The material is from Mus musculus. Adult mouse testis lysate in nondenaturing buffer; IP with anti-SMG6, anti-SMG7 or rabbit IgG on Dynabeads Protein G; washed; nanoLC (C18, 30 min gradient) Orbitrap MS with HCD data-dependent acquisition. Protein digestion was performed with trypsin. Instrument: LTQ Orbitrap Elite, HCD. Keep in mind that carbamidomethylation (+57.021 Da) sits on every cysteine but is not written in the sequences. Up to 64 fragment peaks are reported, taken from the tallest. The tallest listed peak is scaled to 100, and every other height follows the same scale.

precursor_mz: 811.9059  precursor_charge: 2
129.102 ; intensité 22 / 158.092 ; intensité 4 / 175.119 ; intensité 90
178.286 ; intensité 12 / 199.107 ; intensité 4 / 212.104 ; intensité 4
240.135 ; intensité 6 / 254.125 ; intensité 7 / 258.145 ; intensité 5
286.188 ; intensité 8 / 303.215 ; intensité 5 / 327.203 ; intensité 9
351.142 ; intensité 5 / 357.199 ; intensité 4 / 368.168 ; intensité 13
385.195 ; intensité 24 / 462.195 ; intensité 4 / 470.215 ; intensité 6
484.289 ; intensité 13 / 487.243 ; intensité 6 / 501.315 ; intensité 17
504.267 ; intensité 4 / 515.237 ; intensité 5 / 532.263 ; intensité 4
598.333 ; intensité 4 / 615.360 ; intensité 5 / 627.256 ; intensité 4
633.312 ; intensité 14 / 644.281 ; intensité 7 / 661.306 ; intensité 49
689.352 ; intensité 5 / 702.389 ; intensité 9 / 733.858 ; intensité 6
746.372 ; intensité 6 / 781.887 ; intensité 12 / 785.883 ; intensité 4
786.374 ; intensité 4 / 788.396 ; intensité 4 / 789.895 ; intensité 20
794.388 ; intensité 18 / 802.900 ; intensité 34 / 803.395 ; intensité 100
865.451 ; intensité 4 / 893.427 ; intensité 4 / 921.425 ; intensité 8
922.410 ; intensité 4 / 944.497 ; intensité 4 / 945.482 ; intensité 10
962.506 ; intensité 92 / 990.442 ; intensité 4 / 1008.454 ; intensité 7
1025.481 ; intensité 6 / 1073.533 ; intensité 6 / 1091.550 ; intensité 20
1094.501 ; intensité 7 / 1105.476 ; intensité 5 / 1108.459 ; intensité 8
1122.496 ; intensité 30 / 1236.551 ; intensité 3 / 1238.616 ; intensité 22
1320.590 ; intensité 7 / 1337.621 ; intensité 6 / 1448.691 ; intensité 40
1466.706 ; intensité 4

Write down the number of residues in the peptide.
It has 14 residues.

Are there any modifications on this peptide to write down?
No, none.

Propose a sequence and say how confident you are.
GGNRFEPYSNPTKR
P(correct): 99%

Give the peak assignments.
175.119: y1 | 303.215: y2 | 501.315: y4 | 615.360: y5 | 702.389: y6 | 865.451: y7 | 962.506: y8 | 1091.550: y9 | 1238.616: y10 | 385.195: b4 | 532.263: b5 | 661.306: b6 | 921.425: b8 | 1008.454: b9 | 1122.496: b10 | 1320.590: b12 | 1448.691: b13 | 158.092: y1-NH3 | 286.188: y2-NH3 | 484.289: y4-NH3 | 598.333: y5-NH3 | 944.497: y8-H2O | 945.482: y8-NH3 | 1073.533: y9-H2O | 689.352: y11-NH3++ | 746.372: y12-NH3++ | 368.168: b4-NH3 | 515.237: b5-NH3 | 644.281: b6-NH3 | 990.442: b9-H2O | 1105.476: b10-NH3 | 357.199: a4 | 504.267: a5 | 633.312: a6 | 893.427: a8 | 1094.501: a10 | 802.900: prec-H2O++ | 803.395: prec-NH3++ | 199.107: PT internal | 212.104: NP internal | 327.203: PTK internal | 462.195: PYSN internal

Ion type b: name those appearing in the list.
b4, b5, b6, b8, b9, b10, b12 and b13.

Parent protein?
Heterogeneous nuclear ribonucleoprotein M (Hnrnpm, Q9D0E1), residues 56 to 69.

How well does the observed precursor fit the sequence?
Error +0.7 ppm vs. calculated m/z 811.9053.